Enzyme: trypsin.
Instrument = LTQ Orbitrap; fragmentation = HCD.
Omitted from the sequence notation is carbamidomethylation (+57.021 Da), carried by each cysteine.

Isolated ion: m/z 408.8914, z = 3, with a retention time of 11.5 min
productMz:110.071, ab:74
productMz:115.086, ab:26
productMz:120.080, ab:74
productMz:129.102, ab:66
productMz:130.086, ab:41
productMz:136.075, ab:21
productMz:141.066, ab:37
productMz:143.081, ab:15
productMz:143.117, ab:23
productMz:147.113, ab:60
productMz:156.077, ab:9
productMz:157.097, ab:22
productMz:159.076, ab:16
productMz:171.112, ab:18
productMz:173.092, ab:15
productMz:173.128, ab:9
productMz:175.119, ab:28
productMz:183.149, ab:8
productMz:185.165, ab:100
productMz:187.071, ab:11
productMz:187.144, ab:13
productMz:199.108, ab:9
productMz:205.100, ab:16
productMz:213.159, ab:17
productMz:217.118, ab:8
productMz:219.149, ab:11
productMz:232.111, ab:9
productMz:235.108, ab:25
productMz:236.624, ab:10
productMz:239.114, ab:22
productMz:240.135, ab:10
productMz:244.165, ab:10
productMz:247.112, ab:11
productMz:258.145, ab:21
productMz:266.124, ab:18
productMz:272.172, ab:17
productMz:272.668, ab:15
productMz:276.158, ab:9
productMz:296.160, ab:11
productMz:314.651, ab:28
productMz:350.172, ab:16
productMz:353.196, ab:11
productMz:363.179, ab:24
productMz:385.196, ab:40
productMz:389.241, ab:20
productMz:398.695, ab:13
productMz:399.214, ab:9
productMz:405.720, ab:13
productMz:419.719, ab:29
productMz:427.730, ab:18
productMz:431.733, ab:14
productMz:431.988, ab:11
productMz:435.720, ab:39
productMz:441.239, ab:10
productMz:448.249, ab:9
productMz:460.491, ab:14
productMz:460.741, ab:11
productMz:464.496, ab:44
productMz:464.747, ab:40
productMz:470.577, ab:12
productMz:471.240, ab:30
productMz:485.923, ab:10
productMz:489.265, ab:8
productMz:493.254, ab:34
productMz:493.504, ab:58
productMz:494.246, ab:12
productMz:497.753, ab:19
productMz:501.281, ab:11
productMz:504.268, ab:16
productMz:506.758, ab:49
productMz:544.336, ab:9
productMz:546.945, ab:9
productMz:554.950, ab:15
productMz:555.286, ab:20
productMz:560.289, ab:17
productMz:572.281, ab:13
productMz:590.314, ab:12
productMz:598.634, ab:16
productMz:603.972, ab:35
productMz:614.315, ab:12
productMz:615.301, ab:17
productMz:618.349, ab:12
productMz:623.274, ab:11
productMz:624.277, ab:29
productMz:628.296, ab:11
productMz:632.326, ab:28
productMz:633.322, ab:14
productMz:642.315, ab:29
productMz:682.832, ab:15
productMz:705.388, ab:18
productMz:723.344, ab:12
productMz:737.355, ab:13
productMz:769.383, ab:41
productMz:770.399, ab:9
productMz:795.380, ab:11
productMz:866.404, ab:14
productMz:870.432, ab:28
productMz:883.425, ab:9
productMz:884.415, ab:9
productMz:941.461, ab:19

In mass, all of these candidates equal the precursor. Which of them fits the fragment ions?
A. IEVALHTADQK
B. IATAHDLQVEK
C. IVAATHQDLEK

C.

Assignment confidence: high, 99%
Annotation: 185.165 = a2, 110.071 = imm(H), 129.102 = y1-H2O, 147.113 = y1, 506.758 = y9++, 130.086 = y1-NH3, 769.383 = y6, 385.196 = y6++, 435.720 = y7++, 471.240 = y8++, 870.432 = y7, 632.326 = y5, 258.145 = y2-H2O, 389.241 = y3, 941.461 = y8, 497.753 = y9-H2O++, 213.159 = b2, 615.301 = y5-NH3, 504.268 = y4, 614.315 = y5-H2O, 276.158 = y2